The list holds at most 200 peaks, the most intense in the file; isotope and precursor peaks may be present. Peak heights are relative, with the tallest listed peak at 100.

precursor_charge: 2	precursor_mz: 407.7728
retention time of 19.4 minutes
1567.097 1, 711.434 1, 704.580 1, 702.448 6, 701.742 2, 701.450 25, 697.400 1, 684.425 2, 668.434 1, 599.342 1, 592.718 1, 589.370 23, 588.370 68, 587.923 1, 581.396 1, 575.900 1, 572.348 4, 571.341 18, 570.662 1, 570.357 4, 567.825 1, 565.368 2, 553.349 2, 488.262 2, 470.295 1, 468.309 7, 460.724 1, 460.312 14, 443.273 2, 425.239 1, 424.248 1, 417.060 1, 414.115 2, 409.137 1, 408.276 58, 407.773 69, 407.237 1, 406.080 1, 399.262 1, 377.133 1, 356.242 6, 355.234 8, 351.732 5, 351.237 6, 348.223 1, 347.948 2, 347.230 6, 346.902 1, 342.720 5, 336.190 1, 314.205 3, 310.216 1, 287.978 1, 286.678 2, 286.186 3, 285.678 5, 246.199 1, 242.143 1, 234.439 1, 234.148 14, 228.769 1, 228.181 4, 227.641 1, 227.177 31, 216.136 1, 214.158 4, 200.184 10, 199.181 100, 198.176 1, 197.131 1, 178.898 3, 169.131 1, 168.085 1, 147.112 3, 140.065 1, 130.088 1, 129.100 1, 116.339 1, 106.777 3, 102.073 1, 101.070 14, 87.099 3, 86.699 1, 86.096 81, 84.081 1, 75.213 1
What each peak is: 147.112 [y1 +K]; 234.148 [y2 +S]; 347.230 [y3 +L]; 460.312 [y4 +I]; 588.370 [y5 +Q]; 701.450 [y6 +L]; 351.237 [y6^2+]; 227.177 [b2 +LL]; 355.234 [b3 +Q]; 468.309 [b4 +I]; 581.396 [b5 +L]; 668.434 [b6 +S]; 129.100 [y1-18]; 130.088 [y1-17]; 216.136 [y2-18]; 570.357 [y5-18]; 571.341 [y5-17]; 285.678 [y5-18^2+]; 684.425 [y6-17]; 342.720 [y6-17^2+]; 199.181 [a2]; 399.262 [parent-17^2+]; 407.773 [parent^2+]; 314.205 [int ILS]; 84.081 [immonium K-17]; 86.096 [immonium L/I]; 101.070 [immonium Q]; 87.099 [immonium L/I iso1]; 102.073 [immonium Q iso1]; 200.184 [a2 iso1]; 228.181 [b2 iso1]; 408.276 [parent^2+ iso1]; 572.348 [y5-17 iso1]; 589.370 [y5 iso1]; 702.448 [y6 iso1]
Top hit: LLQILSK
Match confidence: 99%
Modifications: none | Elemental formula: C38H71N9O10 | Calculated monoisotopic mass: 813.5324 Da | Intensity explained: 90% | Backbone bonds with an ion: 6 of 6 | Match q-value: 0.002 | Precursor neutral mass: 813.531 Da

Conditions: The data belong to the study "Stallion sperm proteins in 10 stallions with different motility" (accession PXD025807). Source organism: Equus caballus. Sample conditions: material: spermatozoa; method: reversed-phase UHPLC, positive ESI, Q-TOF, auto MS/MS, label-free. The digesting enzyme was trypsin. The fragments were produced by CID.